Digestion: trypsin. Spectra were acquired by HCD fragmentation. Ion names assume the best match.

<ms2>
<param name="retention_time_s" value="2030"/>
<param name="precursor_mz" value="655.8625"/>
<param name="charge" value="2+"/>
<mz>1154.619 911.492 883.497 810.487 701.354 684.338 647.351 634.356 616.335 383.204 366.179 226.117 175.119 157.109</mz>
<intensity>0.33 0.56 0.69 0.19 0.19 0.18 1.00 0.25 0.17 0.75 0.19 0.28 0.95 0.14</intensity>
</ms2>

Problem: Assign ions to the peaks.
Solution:
175.119: y1
810.487: y7
1154.619: y10
701.354: b6
911.492: b8
157.109: y1-H2O
383.204: y3-NH3
684.338: b6-NH3
883.497: a8
647.351: parent-NH3++
226.117: internal PQ

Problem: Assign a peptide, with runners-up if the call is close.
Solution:
- RSQEVTPLPQR (99%)

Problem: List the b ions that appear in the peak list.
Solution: b6 and b8.

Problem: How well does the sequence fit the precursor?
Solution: We calculate m/z 655.8624, so the error is +0.2 ppm.

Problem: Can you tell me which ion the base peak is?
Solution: The ion parent-NH3++ accounts for m/z 647.351: the whole peptide after loss of ammonia.

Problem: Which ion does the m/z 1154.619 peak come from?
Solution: The peak at m/z 1154.619 comes from y10, that is, the last 10 residues (SQEVTPLPQR), charge 1+.